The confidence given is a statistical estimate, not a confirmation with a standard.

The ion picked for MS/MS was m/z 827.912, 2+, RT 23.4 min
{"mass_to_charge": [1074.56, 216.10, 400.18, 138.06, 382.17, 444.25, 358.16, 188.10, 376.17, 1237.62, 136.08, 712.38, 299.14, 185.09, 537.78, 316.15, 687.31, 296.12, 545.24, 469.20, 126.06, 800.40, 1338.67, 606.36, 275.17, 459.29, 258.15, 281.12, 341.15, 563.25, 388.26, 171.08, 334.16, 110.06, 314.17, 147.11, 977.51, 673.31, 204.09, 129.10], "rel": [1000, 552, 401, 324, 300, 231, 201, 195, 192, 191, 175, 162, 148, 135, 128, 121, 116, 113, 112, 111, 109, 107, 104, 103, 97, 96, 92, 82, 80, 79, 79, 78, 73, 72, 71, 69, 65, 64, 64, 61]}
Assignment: NTTTYPNEQFAIQK
Conf.: 99%
Next best: n/a
Calculated mass: 1653.7999 Da; Share of listed intensity explained: 60%; Bond coverage: 10 of 13; Order not shown by the fragments: N1-T2, N7-Q9
Fragment annotation:
- 129.10: y1-H2O
- 136.08: Imm-Y
- 147.11: y1
- 188.10: a2
- 216.10: b2
- 258.15: y2-NH3
- 275.17: y2
- 299.14: b3-H2O
- 341.15: internal PNE
- 388.26: y3
- 400.18: b4-H2O
- 459.29: y4
- 469.20: internal PNEQ
- 537.78: y9(2+)
- 563.25: b5-H2O
- 606.36: y5
- 687.31: internal PNEQFA
- 977.51: y8
- 1074.56: y9
- 1237.62: y10
- 1338.67: y11

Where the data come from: Sample organism: Legionella pneumophila. Cleaved with trypsin. Spectra from Q Exactive, fragmentation method HCD.